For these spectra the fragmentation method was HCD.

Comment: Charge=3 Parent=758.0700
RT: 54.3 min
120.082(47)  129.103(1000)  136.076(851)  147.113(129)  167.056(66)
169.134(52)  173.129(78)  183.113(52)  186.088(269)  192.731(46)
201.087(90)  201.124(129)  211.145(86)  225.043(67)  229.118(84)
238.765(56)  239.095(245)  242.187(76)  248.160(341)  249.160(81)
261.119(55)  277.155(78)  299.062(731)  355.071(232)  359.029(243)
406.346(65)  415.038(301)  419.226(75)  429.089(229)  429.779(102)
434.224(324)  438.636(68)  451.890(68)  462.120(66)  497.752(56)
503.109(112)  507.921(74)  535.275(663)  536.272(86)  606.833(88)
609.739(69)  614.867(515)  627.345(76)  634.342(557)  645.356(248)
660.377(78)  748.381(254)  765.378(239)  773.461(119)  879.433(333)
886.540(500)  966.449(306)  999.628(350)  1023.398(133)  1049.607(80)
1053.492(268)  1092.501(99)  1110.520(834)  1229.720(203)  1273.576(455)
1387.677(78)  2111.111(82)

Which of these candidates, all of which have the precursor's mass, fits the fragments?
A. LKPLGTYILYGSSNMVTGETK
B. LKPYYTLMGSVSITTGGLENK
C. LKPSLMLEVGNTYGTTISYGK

A: LKPLGTYILYGSSNMVTGETK. Looking at matched b and y ions, we get 15 for A, 3 for B and 2 for C.

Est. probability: 0.99
Peak assignments:
* 147.11 = y(1)+ +K
* 248.16 = y(2)+ +T
* 434.22 = y(4)+ +GE
* 535.28 = y(5)+ +T
* 634.34 = y(6)+ +V
* 765.38 = y(7)+ +M
* 879.43 = y(8)+ +N
* 966.45 = y(9)+ +S
* 1053.49 = y(10)+ +S
* 1110.52 = y(11)+ +G
* 1273.58 = y(12)+ +Y
* 242.19 = b(2)+ +LK
* 773.46 = b(7)+
* 886.54 = b(8)+ +I
* 999.63 = b(9)+ +L
* 129.10 = y(1)-H2O+
* 1092.50 = y(11)-H2O+
* 645.36 = b(12)-NH3++
* 173.13 = internal-VT-CO
* 183.11 = internal-VT-H2O
* 201.12 = internal-VT
* 211.15 = internal-PL
* 249.16 = internal-YI-CO
* 277.16 = internal-YI
* 136.08 = Y immonium